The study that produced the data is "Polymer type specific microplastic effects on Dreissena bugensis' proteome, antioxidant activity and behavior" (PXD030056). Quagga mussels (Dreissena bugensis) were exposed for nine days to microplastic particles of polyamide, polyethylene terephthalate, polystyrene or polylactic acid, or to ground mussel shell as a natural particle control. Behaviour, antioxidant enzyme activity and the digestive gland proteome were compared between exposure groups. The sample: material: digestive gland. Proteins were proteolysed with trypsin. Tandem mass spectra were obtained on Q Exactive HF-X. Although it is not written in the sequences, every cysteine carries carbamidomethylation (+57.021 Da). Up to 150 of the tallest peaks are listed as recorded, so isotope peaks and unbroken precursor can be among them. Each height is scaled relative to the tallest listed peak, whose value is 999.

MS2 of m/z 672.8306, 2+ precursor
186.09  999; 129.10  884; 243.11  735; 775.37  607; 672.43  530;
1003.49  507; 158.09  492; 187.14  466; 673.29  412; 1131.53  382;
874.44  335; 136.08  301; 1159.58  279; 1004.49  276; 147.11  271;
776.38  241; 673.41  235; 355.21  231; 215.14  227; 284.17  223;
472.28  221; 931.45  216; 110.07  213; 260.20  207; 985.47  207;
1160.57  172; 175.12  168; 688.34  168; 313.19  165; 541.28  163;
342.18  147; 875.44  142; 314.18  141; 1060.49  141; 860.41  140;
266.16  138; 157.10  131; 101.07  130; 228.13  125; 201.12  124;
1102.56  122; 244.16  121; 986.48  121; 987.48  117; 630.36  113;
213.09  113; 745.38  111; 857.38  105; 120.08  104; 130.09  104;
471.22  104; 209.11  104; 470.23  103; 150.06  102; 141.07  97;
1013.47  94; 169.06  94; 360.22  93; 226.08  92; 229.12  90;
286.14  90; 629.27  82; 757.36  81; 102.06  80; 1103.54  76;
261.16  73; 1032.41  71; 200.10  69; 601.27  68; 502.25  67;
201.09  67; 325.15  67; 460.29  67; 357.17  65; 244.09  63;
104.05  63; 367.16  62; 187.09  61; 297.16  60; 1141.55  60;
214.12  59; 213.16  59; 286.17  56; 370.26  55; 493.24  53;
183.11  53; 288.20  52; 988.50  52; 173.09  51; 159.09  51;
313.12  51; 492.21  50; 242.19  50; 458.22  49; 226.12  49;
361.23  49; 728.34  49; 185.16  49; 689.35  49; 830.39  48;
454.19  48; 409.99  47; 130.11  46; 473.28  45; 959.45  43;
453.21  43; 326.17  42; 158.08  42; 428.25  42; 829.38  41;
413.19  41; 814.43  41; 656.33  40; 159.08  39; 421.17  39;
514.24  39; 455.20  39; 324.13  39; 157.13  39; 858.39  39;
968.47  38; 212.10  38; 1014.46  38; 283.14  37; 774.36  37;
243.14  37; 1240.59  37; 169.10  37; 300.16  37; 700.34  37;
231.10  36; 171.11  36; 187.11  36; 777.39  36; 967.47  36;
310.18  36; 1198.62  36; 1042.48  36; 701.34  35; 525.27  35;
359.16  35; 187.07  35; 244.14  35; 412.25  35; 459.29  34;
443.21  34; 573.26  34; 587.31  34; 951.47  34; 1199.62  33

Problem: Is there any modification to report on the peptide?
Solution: None to report.

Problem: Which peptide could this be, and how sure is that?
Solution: NAGVEVSFADAHK (high)

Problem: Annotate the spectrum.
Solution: 147.11 -> y1, 284.17 -> y2, 355.21 -> y3, 470.23 -> y4, 541.28 -> y5, 688.34 -> y6, 775.37 -> y7, 874.44 -> y8, 1003.49 -> y9, 502.25 -> y9(2+), 1102.56 -> y10, 1159.58 -> y11, 186.09 -> b2, 243.11 -> b3, 342.18 -> b4, 471.22 -> b5, 129.10 -> y1-H2O, 130.09 -> y1-NH3, 266.16 -> y2-H2O, 757.36 -> y7-H2O, 985.47 -> y9-H2O, 493.24 -> y9-H2O(2+), 1141.55 -> y11-H2O, 169.06 -> b2-NH3, 226.08 -> b3-NH3, 325.15 -> b4-NH3, 453.21 -> b5-H2O, 454.19 -> b5-NH3, 158.09 -> a2, 314.18 -> a4, 157.10 -> internal GV, 159.08 -> internal AD-CO, 169.10 -> internal VS-H2O, 187.07 -> internal AD, 187.11 -> internal VS, 201.12 -> internal VE-CO, 228.13 -> internal AGV, 229.12 -> internal VE, 286.14 -> internal GVE, 324.13 -> internal DAH, 357.17 -> internal AGVE, 421.17 -> internal SFAD, 102.06 -> immonium E, 110.07 -> immonium H, 120.08 -> immonium F, 130.11 -> y1-H2O M+1, 187.09 -> b2 M+1, 689.35 -> y6 M+1, 776.38 -> y7 M+1, 777.39 -> y7 M+2, 875.44 -> y8 M+1, 1004.49 -> y9 M+1, 1160.57 -> y11 M+1
Probably mixed in: TLAEADDQEVVR [z=2] - 175.12 -> y1, 215.14 -> b2, 286.17 -> b3, 630.36 -> y5, 745.38 -> y6, 860.41 -> y7, 931.45 -> y8, 1060.49 -> y9, 1131.53 -> y10